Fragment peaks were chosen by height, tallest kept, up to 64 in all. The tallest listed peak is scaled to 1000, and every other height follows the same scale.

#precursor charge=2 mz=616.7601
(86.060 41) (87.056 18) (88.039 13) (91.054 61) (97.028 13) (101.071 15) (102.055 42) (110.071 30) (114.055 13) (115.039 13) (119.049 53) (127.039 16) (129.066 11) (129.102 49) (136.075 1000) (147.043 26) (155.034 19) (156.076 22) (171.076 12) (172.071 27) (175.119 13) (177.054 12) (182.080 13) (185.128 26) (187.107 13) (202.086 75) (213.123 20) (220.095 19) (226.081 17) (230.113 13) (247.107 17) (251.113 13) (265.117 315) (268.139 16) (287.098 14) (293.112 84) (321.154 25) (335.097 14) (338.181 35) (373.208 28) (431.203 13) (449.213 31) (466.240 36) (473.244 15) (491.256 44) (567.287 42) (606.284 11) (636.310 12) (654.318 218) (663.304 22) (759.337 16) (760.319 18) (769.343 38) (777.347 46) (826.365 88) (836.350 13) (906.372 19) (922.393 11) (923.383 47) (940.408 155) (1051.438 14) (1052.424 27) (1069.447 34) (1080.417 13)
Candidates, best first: {"YENGDSTQRY": 0.99}
Chemical formula: C51H73N15O21
Calculated monoisotopic mass: 1231.5105 Da
Backbone bonds with an ion: 9 of 9
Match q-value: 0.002
Measured neutral mass: 1231.506 Da
Termini: one end was not made by the enzyme
Assigned peaks:
(86.060 41)(unknown) (87.056 18)(N immonium) (88.039 13)(D immonium) (91.054 61)(unknown) (97.028 13)(unknown) (101.071 15)(Q immonium) (102.055 42)(E immonium) (110.071 30)(unknown) (114.055 13)(unknown) (115.039 13)(unknown) (119.049 53)(unknown) (127.039 16)(unknown) (129.066 11)(unknown) (129.102 49)(unknown) (136.075 1000)(Y immonium) (147.043 26)(unknown) (155.034 19)(unknown) (156.076 22)(unknown) (171.076 12)(unknown) (172.071 27)(int(NG)) (175.119 13)(unknown) (177.054 12)(unknown) (182.080 13)(y1) (185.128 26)(unknown) (187.107 13)(unknown) (202.086 75)(unknown) (213.123 20)(unknown) (220.095 19)(unknown) (226.081 17)(unknown) (230.113 13)(int(TQ)) (247.107 17)(unknown) (251.113 13)(unknown) (265.117 315)(a2) (268.139 16)(unknown) (287.098 14)(int(NGD)) (293.112 84)(b2) (321.154 25)(y2-NH3) (335.097 14)(unknown) (338.181 35)(y2) (373.208 28)(unknown) (431.203 13)(unknown) (449.213 31)(y3-NH3) (466.240 36)(y3) (473.244 15)(int(STQR)) (491.256 44)(unknown) (567.287 42)(y4) (606.284 11)(unknown) (636.310 12)(y5-H2O) (654.318 218)(y5) (663.304 22)(unknown) (759.337 16)(unknown) (760.319 18)(unknown) (769.343 38)(y6) (777.347 46)(unknown) (826.365 88)(y7) (836.350 13)(unknown) (906.372 19)(unknown) (922.393 11)(y8-H2O) (923.383 47)(y8-NH3) (940.408 155)(y8) (1051.438 14)(b9) (1052.424 27)(y9-NH3) (1069.447 34)(y9) (1080.417 13)(unknown)

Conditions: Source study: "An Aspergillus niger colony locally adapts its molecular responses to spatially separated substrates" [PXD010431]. The sample was taken from Aspergillus niger. Sample conditions: extract: tryptic peptides. Enzyme used for proteolysis: trypsin. The instrument was Q Exactive.